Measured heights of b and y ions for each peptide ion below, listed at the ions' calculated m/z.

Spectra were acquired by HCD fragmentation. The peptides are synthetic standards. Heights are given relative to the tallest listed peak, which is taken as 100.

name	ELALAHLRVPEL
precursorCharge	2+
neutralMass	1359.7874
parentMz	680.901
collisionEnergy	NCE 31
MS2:
132.102 (18) [y1]
243.134 (70) [b2]
314.171 (78) [b3]
358.197 (70) [y3]
427.255 (16) [b4]
432.259 (47) [y7^2]
452.772 (11) [b8^2]
457.266 (11) [y4]
467.777 (29) [y8^2]
498.292 (9) [b5]
502.306 (10) [b9^2]
524.319 (24) [y9^2]
550.832 (8) [b10^2]
559.838 (55) [y10^2]
613.367 (43) [y5]
615.354 (39) [b11^2]
616.380 (17) [y11^2]
635.351 (12) [b6]
726.451 (63) [y6]
863.510 (100) [y7]
904.536 (17) [b8]
934.547 (99) [y8]
1003.605 (35) [b9]
1047.631 (35) [y9]
1118.668 (37) [y10]

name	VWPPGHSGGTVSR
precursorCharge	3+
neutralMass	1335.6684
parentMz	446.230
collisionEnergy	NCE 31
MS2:
175.119 (5) [y1]
262.151 (2) [y2]
286.155 (11) [b2]
400.704 (14) [y8^2]
429.215 (7) [y9^2]
477.741 (48) [y10^2]
519.289 (3) [y5]
526.268 (100) [y11^2]
576.310 (10) [y6]
663.342 (18) [y7]
800.401 (3) [y8]
857.422 (7) [y9]
954.475 (9) [y10]

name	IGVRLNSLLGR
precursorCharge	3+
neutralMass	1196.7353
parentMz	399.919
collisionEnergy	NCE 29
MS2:
171.113 (2) [b2]
175.119 (5) [y1]
232.140 (5) [y2]
345.224 (13) [y3]
426.282 (1) [b4]
458.309 (4) [y4]
464.788 (3) [y8^2]
514.322 (10) [y9^2]
542.833 (100) [y10^2]
545.341 (6) [y5]
653.409 (2) [b6]
659.383 (3) [y6]
740.441 (4) [b7]
772.468 (2) [y7]
853.525 (3) [b8]
928.569 (1) [y8]

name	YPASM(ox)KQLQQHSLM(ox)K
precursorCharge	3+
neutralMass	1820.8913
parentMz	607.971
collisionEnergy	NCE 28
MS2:
147.113 (20) [y1]
261.123 (30) [b2]
631.323 (10) [y5]
745.876 (40) [y12^2]
781.395 (100) [y13^2]
829.921 (60) [y14^2]
838.400 (10) [b14^2]

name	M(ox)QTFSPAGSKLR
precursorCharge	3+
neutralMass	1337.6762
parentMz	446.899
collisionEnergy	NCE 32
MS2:
175.119 (12) [y1]
252.169 (4) [y4^2]
276.101 (15) [b2]
280.679 (12) [y5^2]
288.203 (10) [y2]
316.198 (7) [y6^2]
364.724 (100) [y7^2]
377.149 (7) [b3]
408.240 (47) [y8^2]
416.298 (10) [y3]
481.775 (7) [y9^2]
503.330 (16) [y4]
524.217 (2) [b4]
532.298 (8) [y10^2]
560.352 (92) [y5]
611.249 (13) [b5]
631.389 (54) [y6]
728.441 (64) [y7]
815.473 (28) [y8]
962.542 (5) [y9]

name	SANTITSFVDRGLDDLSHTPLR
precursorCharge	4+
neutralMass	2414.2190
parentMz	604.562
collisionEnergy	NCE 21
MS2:
159.076 (21) [b2]
273.119 (5) [b3]
312.185 (2) [y5^2]
374.167 (11) [b4]
385.256 (2) [y3]
412.243 (4) [y7^2]
469.756 (3) [y8^2]
486.303 (1) [y4]
487.251 (6) [b5]
531.950 (2) [y14^3]
580.972 (3) [y15^3]
588.299 (3) [b6]
609.983 (11) [y16^3]
643.666 (100) [y17^3]
681.360 (53) [y18^3]
710.394 (1) [y6]
715.043 (41) [y19^3]
747.710 (17) [b21^3]
753.057 (81) [y20^3]
776.736 (3) [y21^3]
914.471 (1) [y16^2]
964.995 (5) [y17^2]
1021.537 (1) [y18^2]

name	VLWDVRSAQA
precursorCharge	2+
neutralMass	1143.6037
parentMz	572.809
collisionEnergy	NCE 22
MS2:
213.160 (43) [b2]
218.114 (7) [y2]
376.183 (1) [y4]
399.239 (6) [b3]
464.256 (2) [b8^2]
466.733 (48) [y8^2]
514.266 (8) [b4]
523.275 (10) [y9^2]
528.285 (22) [b9^2]
532.284 (9) [y5]
613.334 (3) [b5]
631.352 (11) [y6]
746.379 (26) [y7]
769.436 (4) [b6]
856.468 (2) [b7]
927.505 (15) [b8]
932.458 (100) [y8]
1045.542 (5) [y9]